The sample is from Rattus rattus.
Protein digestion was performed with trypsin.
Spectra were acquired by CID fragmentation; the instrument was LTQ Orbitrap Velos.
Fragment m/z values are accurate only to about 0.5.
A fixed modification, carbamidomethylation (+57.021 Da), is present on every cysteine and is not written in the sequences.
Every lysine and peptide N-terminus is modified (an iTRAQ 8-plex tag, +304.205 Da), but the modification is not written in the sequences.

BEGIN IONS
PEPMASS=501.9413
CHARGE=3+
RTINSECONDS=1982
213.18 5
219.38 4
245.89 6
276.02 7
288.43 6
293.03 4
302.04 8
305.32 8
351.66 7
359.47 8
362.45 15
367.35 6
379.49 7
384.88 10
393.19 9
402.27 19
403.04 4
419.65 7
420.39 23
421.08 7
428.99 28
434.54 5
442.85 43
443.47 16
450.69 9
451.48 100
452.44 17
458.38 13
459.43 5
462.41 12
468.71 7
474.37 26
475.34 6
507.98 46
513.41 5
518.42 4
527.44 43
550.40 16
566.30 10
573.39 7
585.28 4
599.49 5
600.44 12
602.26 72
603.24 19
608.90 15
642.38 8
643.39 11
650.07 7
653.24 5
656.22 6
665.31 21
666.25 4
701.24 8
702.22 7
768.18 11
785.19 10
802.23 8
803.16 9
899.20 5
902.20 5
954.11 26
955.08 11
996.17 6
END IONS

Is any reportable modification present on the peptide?
No reportable modification.

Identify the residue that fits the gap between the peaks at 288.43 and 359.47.
Observed 71.04, residue mass 71.04, matched to alanine (A).

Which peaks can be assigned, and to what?
y2 +LR: 288.43
y3 +A: 359.47
y4 +D: 474.37
y5 +Q: 602.26
y5^2: 302.04
y9^2: 507.98
b1 +G: 362.45
b6^2: 451.48
b8^2 +QD: 573.39
b9^2 +A: 608.90
b10^2 +L: 665.31
b6-H2O^2: 442.85
a2: 462.41
y4 M+1: 475.34
y5 M+1: 603.24

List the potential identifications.
GQPDTVQDALR - almost certain